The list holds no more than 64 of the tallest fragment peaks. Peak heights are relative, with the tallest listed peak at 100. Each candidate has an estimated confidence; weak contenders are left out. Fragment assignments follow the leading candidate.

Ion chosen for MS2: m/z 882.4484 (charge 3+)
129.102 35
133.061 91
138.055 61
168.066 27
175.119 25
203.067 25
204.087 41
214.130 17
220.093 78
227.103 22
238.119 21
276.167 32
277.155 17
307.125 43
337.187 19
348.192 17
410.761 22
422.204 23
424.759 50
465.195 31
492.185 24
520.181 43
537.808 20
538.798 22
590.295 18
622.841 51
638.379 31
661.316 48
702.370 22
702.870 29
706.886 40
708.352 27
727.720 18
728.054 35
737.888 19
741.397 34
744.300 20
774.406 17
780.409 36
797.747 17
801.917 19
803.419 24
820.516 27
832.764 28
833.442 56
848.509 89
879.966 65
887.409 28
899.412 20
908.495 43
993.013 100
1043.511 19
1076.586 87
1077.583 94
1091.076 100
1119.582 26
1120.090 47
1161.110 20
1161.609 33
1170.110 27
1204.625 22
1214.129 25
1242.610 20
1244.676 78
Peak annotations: 133.061 is y1 +N | 220.093 is y2 +S | 307.125 is y3 +S | 465.195 is y5 +GT | 661.316 is y7 +PV | 887.409 is y9 +PE | 1043.511 is y10 +R | 1242.610 is y12 +AQ | 899.412 is y17^2+ | 214.130 is b2 +GR | 638.379 is b6 | 848.509 is b8 +PI | 424.759 is b8^2+ | 537.808 is b10^2+ +PE | 702.370 is b13^2+ +AEE | 737.888 is b14^2+ +A | 801.917 is b15^2+ +Q | 879.966 is b16^2+ +R | 993.013 is b18^2+ +PE | 1091.076 is b20^2+ +PV | 1119.582 is b21^2+ +G | 1170.110 is b22^2+ +T | 203.067 is y2-NH3 | 1161.110 is b22-H2O^2+ | 1204.625 is b23-H2O^2+ | 820.516 is a8 | 227.103 is internal-PE | 702.870 is b13^2+ 13C | 1120.090 is b21^2+ 13C | 1161.609 is b22-H2O^2+ 13C
Proposed peptide: GRPQAKPIPEAEEAQRPEPVGTSSN
Estimated probability: 0.99
Other candidates: nothing close
Modifications: none; Mass error: +1.1 ppm; From protein: Epidermal growth factor receptor kinase substrate 8-like protein 1 (EPS8L1, Q8TE68); Location: 210-234; Order taken from the database: G1-R2, P3-K6, P7-I8, P9-E10, A11-E13, P17-E18, P19-V20

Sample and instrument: The sample originates from Homo sapiens. Conditions of this sample: material: bladder tissue; method: LC-MS/MS, Q Exactive HF. Which fragmentation method? HCD.